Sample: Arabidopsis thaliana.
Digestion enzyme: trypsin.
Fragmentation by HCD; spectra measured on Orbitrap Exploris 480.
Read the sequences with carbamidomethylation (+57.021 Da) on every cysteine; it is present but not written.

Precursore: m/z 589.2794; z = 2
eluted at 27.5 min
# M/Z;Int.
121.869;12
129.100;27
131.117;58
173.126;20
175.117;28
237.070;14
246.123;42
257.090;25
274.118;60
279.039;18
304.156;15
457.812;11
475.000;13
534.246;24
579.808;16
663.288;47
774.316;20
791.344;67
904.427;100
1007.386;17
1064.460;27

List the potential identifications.
#1 LCLQETEER [99%]

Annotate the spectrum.
175.12: y1+, 304.16: y2+, 534.25: y4+, 663.29: y5+, 791.34: y6+, 904.43: y7+, 1064.46: y8+, 274.12: b2+, 774.32: y6-NH3+, 246.12: a2+

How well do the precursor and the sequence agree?
The error is -0.2 ppm relative to the theoretical m/z of 589.2795.

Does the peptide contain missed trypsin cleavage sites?
None present.